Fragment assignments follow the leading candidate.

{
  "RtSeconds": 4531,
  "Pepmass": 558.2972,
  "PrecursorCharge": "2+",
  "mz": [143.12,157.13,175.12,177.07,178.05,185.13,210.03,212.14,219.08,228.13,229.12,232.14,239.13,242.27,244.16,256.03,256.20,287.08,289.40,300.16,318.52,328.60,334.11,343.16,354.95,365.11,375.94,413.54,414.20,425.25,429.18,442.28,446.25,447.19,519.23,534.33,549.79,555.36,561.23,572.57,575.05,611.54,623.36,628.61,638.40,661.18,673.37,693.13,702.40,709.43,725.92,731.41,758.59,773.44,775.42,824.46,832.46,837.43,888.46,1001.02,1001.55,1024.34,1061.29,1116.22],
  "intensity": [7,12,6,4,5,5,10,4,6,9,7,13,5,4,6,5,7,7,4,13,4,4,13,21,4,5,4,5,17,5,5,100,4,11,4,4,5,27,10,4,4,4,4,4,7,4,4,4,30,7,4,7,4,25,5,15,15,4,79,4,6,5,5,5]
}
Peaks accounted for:
  175.12 y1
  232.14 y2
  442.28 y4
  555.36 y5
  702.40 y6
  773.44 y7
  888.46 y8
  1001.55 y9
  228.13 b2
  343.16 b3
  414.20 b4
  561.23 b5
  425.25 y4-NH3
  638.40 y6-CH4SO
  709.43 y7-CH4SO
  824.46 y8-CH4SO
  549.79 precursor-NH3^2+
  219.08 int. AM(ox)
  229.12 int. ID
  300.16 int. IDA
  334.11 int. DAM(ox)
  447.19 int. IDAM(ox)
First choice: (carb)-AIDAM(ox)IPIGR (90%)
Elemental formula: C47H82N14O15S; Error: -0.6 ppm; Matched intensity: 66%; Taxon: Dehalococcoides mccartyi; Measured neutral mass: 1114.580 Da

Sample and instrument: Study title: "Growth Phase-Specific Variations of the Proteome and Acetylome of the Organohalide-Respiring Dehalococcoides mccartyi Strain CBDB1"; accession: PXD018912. The sample material stems from Dehalococcoides mccartyi CBDB1. The study examines how the proteome and the lysine acetylome of the organohalide-respiring bacterium Dehalococcoides mccartyi strain CBDB1 change across growth phases when it grows on 1,2,3-trichlorobenzene. Triplicate cultures were harvested in exponential and stationary phase. A second experiment also covered the inoculum and a control culture without electron acceptor, alongside transcript quantification of reductive dehalogenase genes. Conditions of this sample: strain: CBDB1; material: cells; medium: carbonate-buffered synthetic medium with acetate, hydrogen and 1,2,3-trichlorobenzene. The peptides result from digestion with trypsin.